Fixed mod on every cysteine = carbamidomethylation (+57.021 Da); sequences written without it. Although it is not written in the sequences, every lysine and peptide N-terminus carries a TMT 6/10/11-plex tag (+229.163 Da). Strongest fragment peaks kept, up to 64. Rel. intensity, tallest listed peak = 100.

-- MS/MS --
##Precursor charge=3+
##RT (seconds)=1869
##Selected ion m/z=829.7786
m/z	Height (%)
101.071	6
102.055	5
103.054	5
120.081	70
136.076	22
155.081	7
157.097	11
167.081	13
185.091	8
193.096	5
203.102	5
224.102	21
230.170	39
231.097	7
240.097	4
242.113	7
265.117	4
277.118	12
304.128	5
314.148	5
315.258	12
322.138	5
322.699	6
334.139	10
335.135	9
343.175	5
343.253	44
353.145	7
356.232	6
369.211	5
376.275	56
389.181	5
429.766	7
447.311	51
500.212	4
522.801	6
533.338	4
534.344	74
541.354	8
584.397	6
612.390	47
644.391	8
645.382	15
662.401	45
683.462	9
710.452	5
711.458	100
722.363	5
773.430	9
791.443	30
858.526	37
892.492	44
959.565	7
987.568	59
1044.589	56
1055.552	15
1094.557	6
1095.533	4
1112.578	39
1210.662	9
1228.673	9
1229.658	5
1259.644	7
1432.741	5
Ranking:
* LPTAVFEGPSFGYTEQSAK	0.99
Molecular formula: C109[13C]8H177N23[15N]2O34; Monoisotopic mass: 2486.3099 Da; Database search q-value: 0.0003; Species: Gallus gallus; Neutral mass: 2486.314 Da; Order not shown by the fragments: P2-T3, P9-S10
Ion assignments: 101.071: imm Q, 102.055: imm E, 120.081: imm F, 136.076: imm Y, 155.081: internal GP, 157.097: internal PS-CO, 167.081: internal PS-H2O, 185.091: internal PS, 203.102: internal TE-CO, 224.102: internal GPS-H2O, 230.170: cleaved tag, 231.097: internal TE, 242.113: internal GPS, 265.117: internal YT, 277.118: internal FE, 304.128: internal GYT-H2O, 315.258: a1, 322.138: internal GYT, 322.699: y4-H2O 2+, 334.139: internal FEG, 343.253: b1, 369.211: internal PTAV, 376.275: y1, 389.181: internal GPSF, 447.311: y2, 534.344: y3, 541.354: b3, 584.397: a4, 612.390: b4, 644.391: y4-H2O, 662.401: y4, 683.462: a5, 711.458: b5, 722.363: y11 2+, 773.430: y5-H2O, 791.443: y5, 858.526: b6, 892.492: y6, 987.568: b7, 1044.589: b8, 1055.552: y7, 1094.557: y8-H2O, 1112.578: y8, 1210.662: b10-H2O, 1228.673: b10, 1259.644: y9

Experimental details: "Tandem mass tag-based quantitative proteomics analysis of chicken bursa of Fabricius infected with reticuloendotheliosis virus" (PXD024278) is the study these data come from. Biological source: Gallus gallus. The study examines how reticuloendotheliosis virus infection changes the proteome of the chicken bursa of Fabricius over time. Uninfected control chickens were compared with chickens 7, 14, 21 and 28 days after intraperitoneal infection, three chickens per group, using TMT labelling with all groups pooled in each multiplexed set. The sample: strain: specific-pathogen-free chicken; material: bursa of Fabricius; fraction: 5. Proteolytic enzyme: trypsin. Precursors were fragmented using HCD; instrument: Q Exactive Plus.